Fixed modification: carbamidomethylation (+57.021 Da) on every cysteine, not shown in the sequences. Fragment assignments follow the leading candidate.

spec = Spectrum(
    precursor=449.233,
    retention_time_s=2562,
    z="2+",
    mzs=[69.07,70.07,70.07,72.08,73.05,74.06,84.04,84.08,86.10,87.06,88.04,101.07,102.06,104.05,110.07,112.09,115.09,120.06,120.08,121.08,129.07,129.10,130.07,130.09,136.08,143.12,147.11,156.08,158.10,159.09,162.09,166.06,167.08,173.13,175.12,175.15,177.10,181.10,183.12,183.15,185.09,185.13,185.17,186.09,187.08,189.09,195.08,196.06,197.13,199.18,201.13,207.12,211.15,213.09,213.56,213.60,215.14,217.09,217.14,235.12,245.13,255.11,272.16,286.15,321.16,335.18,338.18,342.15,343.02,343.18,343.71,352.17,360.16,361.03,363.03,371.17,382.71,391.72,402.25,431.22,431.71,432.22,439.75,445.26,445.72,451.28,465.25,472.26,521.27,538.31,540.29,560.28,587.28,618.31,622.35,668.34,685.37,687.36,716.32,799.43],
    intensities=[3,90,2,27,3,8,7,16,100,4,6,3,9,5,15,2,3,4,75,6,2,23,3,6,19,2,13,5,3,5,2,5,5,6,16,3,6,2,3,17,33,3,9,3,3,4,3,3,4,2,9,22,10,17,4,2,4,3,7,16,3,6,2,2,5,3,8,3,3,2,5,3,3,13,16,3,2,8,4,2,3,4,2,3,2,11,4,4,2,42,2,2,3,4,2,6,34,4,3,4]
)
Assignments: 70.07: Imm-P; 86.10: Imm-L/I; 88.04: a1; 112.09: Imm-R-NH3; 120.08: Imm-F; 121.08: Imm-F iso1; 136.08: Imm-Y; 158.10: y1-NH3; 173.13: int(SL-CO); 175.12: y1; 183.12: int(SL-H2O); 185.09: a2; 195.08: b2-H2O; 201.13: int(SL); 213.09: b2; 217.14: int(PF-CO); 245.13: int(PF); 321.16: y2-NH3; 338.18: y2; 342.15: b3-H2O; 360.16: b3; 382.71: y6-H2O(2+); 391.72: y6(2+); 451.28: y3; 521.27: y4-NH3; 538.31: y4; 560.28: b5; 668.34: y5-NH3; 685.37: y5
Likeliest peptide: DPFSLYR, 0.95
Elemental formula: C42H60N10O12 | Calculated mass: 896.4392 Da | Backbone bonds with an ion: 6 of 6 | Protein match: Succinate dehydrogenase [ubiquinone] iron-sulfur subunit, mitochondrial (SDHB, P21912) | Organism: Homo sapiens | Observed mass: 896.451 Da | Specificity: one end was not made by the enzyme | Order not shown by the fragments: none

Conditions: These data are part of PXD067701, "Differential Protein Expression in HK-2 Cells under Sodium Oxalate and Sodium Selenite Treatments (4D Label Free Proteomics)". Sample organism: Homo sapiens. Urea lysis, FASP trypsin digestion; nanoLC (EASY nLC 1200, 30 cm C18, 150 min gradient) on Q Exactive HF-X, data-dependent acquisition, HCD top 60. Digestion enzyme: trypsin. The experiment used HCD for fragmentation.